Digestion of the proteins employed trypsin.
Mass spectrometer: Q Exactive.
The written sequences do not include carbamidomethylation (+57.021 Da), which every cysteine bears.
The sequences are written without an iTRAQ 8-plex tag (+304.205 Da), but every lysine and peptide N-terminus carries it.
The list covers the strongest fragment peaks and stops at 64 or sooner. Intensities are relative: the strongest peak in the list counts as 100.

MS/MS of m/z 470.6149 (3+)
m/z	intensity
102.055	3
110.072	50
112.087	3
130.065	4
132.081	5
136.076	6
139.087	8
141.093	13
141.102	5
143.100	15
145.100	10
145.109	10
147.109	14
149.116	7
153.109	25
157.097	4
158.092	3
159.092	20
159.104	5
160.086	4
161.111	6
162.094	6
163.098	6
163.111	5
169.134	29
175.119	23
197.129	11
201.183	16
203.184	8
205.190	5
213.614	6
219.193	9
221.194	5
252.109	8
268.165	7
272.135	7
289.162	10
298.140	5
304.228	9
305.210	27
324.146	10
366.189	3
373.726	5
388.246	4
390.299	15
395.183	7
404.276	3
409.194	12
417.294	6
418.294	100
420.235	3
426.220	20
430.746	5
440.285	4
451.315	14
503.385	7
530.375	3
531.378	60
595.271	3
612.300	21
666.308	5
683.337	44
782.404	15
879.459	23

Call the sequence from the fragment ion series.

Precursor m/z = 470.6149, charge = 3+, neutral mass = 1408.823 Da.

y series | from C-terminus | start H2O + H+ (19.018):
y1 175.119: +156.101 = R
y2 289.162: +114.043 = N
y3 426.220: +137.058 = H
y4 612.300: +186.080 = W
y5 683.337: +71.037 = A
y6 782.404: +99.067 = V
y7 879.459: +97.055 = P
Remainder from the last y ion to MH+: 530.37 = possibly L/I + L/I, after taking off the terminal +304.21

Starting from a proton (1.007), the b series reads from the N-terminus:
b1 418.294: +417.287 = L/I with the terminal +304.21
b2 531.378: +113.084 = L/I

The spectrum matches ILPVAWHNR, whose calculated mass is 1408.825 Da. Caveat: nothing in these steps tells L from I.

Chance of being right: 99%
Interpreted peaks: 110.072 [immonium H] | 112.087 [immonium R-17] | 158.092 [y1-17] | 159.092 [immonium W] | 169.134 [internal PV-28] | 175.119 [y1] | 197.129 [internal PV] | 213.614 [y3^2+] | 252.109 [internal HN] | 268.165 [internal PVA] | 272.135 [y2-17] | 289.162 [y2] | 298.140 [y4-17^2+] | 324.146 [internal WH] | 390.299 [a1] | 395.183 [internal AWH] | 409.194 [y3-17] | 418.294 [b1] | 426.220 [y3] | 503.385 [a2] | 531.378 [b2] | 595.271 [y4-17] | 612.300 [y4] | 666.308 [y5-17] | 683.337 [y5] | 782.404 [y6] | 879.459 [y7]